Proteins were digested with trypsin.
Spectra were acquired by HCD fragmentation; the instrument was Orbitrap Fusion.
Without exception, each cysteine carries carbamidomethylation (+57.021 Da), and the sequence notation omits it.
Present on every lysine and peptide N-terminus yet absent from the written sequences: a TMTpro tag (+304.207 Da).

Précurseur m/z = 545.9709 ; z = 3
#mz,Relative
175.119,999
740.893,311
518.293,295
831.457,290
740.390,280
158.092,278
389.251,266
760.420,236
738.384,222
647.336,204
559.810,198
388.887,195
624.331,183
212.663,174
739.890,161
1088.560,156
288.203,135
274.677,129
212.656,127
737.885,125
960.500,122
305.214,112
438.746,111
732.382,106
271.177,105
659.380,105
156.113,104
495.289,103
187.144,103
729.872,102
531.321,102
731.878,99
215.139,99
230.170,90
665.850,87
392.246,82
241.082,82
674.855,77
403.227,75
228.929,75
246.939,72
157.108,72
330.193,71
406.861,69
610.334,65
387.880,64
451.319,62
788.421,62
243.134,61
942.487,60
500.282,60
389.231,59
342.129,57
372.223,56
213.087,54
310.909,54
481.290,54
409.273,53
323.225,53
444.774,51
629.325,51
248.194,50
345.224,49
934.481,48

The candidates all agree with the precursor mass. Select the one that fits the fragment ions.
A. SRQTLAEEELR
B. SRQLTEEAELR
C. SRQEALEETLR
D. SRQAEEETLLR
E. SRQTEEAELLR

Choice C, SRQEALEETLR. The counts of b and y ions that match are 10 for A, 8 for B, 17 for C, 9 for D and 8 for E.

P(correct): 99%
Labelled peaks: 175.119 = y1 +R; 288.203 = y2 +L; 389.251 = y3 +T; 518.293 = y4 +E; 647.336 = y5 +E; 760.420 = y6 +L; 831.457 = y7 +A; 960.500 = y8 +E; 1088.560 = y9 +Q; 392.246 = b1 +S; 274.677 = b2++ +R; 403.227 = b4++ +QE; 438.746 = b5++ +A; 495.289 = b6++ +L; 559.810 = b7++ +E; 624.331 = b8++ +E; 674.855 = b9++ +T; 157.108 = y1-H2O; 158.092 = y1-NH3; 271.177 = y2-NH3; 372.223 = y3-NH3; 500.282 = y4-H2O; 629.325 = y5-H2O; 942.487 = y8-H2O; 531.321 = b2-NH3; 659.380 = b3-NH3; 330.193 = b3-NH3++; 788.421 = b4-NH3; 665.850 = b9-H2O++; 187.144 = internal-TL-CO; 215.139 = internal-TL; 243.134 = internal-LE; 305.214 = tag ion